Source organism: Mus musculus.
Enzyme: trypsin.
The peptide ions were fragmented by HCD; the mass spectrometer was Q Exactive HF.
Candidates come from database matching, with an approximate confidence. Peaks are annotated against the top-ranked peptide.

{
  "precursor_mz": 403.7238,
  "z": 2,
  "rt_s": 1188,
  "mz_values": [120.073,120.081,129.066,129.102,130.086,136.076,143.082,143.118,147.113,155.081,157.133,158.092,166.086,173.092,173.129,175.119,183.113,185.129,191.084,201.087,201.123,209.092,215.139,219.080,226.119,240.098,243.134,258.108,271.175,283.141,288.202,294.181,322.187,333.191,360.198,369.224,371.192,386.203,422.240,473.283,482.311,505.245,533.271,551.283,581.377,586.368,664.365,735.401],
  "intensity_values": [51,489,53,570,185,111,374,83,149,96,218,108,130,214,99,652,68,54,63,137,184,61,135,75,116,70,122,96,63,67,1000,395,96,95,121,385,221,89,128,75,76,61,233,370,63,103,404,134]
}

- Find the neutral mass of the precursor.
  Multiplying (m/z − 1.00728) by 2 gives a neutral mass of 805.433 Da.

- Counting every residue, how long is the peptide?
  Number of residues: 7.

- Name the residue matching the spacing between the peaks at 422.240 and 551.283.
  The residue mass of glutamate (E) is 129.043, which matches the gap of 129.043.

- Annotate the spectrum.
  120.081 imm. F, 129.102 y1-H2O, 130.086 y1-NH3, 143.082 b2, 147.113 y1, 294.181 y2, 371.192 int LEQ, 422.240 y3, 533.271 y4-H2O, 551.283 y4, 664.365 y5, 735.401 y6

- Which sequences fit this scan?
    AALEQFK 99%